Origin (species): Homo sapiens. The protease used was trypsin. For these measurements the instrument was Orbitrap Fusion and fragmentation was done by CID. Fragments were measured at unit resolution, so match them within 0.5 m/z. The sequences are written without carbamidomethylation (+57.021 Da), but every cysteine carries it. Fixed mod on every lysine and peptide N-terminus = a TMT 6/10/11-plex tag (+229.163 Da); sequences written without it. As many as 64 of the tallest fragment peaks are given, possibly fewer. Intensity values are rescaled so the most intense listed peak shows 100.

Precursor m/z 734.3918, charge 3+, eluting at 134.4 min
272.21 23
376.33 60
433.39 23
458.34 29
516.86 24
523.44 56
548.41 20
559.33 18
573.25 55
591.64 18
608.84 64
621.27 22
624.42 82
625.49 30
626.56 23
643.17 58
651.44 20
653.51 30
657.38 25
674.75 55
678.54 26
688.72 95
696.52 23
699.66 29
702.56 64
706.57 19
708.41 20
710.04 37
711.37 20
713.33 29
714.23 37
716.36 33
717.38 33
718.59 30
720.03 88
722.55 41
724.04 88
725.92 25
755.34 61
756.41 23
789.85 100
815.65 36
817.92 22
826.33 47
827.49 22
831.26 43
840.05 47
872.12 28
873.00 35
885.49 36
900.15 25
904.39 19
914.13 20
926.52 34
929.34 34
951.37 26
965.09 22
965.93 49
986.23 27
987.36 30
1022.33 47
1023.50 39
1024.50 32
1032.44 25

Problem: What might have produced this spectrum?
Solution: DRQGLTPFACAMTFK (99%)

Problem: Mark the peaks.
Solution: 376.33 y1 | 523.44 y2 | 573.25 b8^2 | 608.84 b9^2 | 624.42 y3 | 625.49 y3 13C | 651.44 y9^2 | 688.72 b10^2 | 724.04 b11^2 | 755.34 y4 | 756.41 y4 13C | 789.85 b12^2 | 826.33 y5 | 827.49 y5 13C | 840.05 b13^2 | 929.34 y14^2

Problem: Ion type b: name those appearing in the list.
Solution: b8, b9, b10, b11, b12 and b13.